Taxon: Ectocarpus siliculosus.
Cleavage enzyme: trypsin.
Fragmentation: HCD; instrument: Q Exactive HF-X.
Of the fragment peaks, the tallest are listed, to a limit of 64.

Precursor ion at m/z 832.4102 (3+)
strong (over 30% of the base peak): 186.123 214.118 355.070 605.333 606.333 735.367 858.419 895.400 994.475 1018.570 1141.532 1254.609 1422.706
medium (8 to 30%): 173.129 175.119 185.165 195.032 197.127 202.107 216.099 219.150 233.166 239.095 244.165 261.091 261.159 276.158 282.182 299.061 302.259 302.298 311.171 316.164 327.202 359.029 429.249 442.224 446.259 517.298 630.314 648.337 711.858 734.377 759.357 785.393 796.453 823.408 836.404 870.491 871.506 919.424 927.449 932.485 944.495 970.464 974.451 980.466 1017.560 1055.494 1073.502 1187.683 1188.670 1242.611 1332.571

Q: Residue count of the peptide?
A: Length: 23 residues.

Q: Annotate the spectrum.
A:
- 276.16: y2 +EK
- 446.26: y4 +AV
- 517.30: y5 +A
- 648.34: y6 +M
- 735.37: y7 +S
- 895.40: y8 +C[Carbamidomethyl]
- 994.48: y9 +V
- 1141.53: y10 +F
- 1254.61: y11 +I
- 1422.71: y13 +PA
- 711.86: y13^2
- 214.12: b2 +NV
- 327.20: b3 +L
- 442.22: b4 +D
- 630.31: b6 +ST
- 759.36: b7 +E
- 858.42: b8 +V
- 1073.50: b10 +SQ
- 316.16: y6-NH3^2
- 927.45: b9-H2O
- 1055.49: b10-H2O
- 186.12: a2
- 216.10: int SQ
- 233.17: int IF-CO
- 261.16: int IF
- 282.18: int PAI
- 429.25: int PAIF

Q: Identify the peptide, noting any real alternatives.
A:
* NVLDSTEVSQPAIFVC[Carbamidomethyl]SMAAVEK [99%]

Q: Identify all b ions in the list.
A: b2, b3, b4, b6, b7, b8 and b10.